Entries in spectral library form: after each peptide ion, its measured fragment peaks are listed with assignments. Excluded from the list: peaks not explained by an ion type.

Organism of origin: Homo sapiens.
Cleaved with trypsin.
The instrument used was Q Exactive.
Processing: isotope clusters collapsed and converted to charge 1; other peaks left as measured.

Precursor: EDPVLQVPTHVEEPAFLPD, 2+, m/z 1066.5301
(169.097 7) (internal-PA)
(169.134 7) (internal-PV-CO)
(197.128 7) (internal-PV)
(231.097 100) (y2)
(242.150 4) (internal-LQ)
(310.212 4) (internal-PVL)
(316.165 13) (internal-PAF)
(324.117 4) (b3-H2O)
(342.129 4) (b3)
(344.181 13) (y3)
(413.203 4) (a4)
(423.186 8) (b4-H2O)
(429.249 6) (internal-PAFL)
(435.235 4) (internal-VPTH)
(438.271 5) (internal-PVLQ)
(441.197 7) (b4)
(536.272 4) (b5-H2O)
(554.281 9) (b5)
(564.279 7) (internal-PTHVE)
(659.337 5) (y6)
(682.337 12) (b6)
(693.318 21) (internal-PTHVEE)
(781.406 16) (b7)
(894.946 9) (b16 2+)
(1215.636 8) (b11)
(1344.678 11) (b12)
(1351.651 9) (y12)
(1455.718 4) (b13-H2O)
(1456.705 5) (b13-NH3)
(1473.720 35) (b13)
(1641.812 17) (b15)
(1760.882 5) (a16)
(1770.872 6) (b16-H2O)
(1788.877 28) (b16)
(1873.966 4) (a17)
(1883.945 8) (b17-H2O)
(1901.964 72) (b17)
Confidence: confident, 99%

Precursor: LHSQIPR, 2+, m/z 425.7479
(158.092 3) (y1-NH3)
(175.118 3) (y1)
(216.096 2) (internal-SQ)
(223.155 9) (a2)
(251.150 34) (b2)
(255.145 13) (y2-NH3)
(272.171 9) (y2)
(360.200 12) (y6-H2O 2+)
(385.253 4) (y3)
(513.312 10) (y4)
(600.345 100) (y5)
(737.401 43) (y6)
Confidence: confident, 99%

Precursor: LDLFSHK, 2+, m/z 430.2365
(147.112 8) (y1)
(201.123 64) (a2)
(225.098 16) (internal-SH)
(229.118 42) (b2)
(266.161 26) (y2-H2O)
(284.171 52) (y2)
(316.178 12) (y5 2+)
(371.203 50) (y3)
(372.165 8) (internal-FSH)
(518.273 56) (y4)
(631.355 100) (y5)
(728.366 21) (y6-H2O)
(746.383 100) (y6)
Confidence: confident, 99%

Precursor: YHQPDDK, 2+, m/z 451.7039
(147.113 20) (y1)
(226.119 5) (internal-QP)
(262.140 60) (y2)
(266.124 14) (internal-HQ)
(273.135 20) (a2)
(301.130 100) (b2)
(328.115 4) (internal-PDD)
(341.146 4) (internal-QPD)
(377.167 5) (y3)
(429.188 52) (b3)
(456.173 4) (internal-QPDD)
(474.219 34) (y4)
(478.206 3) (internal-HQPD)
(584.266 24) (y5-H2O)
(585.253 56) (y5-NH3)
(602.279 13) (y5)
(641.267 10) (b5)
(739.337 57) (y6)
(902.404 36) (p)
Confidence: confident, 99%

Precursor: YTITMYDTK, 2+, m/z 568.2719
(147.113 22) (y1)
(187.144 20) (internal-TI-CO)
(197.127 5) (internal-TI-H2O)
(215.139 9) (internal-TI)
(230.151 7) (y2-H2O)
(233.095 7) (internal-TM)
(237.123 56) (a2)
(247.107 23) (b2-H2O)
(248.160 39) (y2)
(265.118 31) (b2)
(363.187 10) (y3)
(526.254 20) (y4)
(657.288 23) (y5)
(758.335 100) (y6)
(871.427 68) (y7)
(972.469 30) (y8)
Confidence: confident, 99%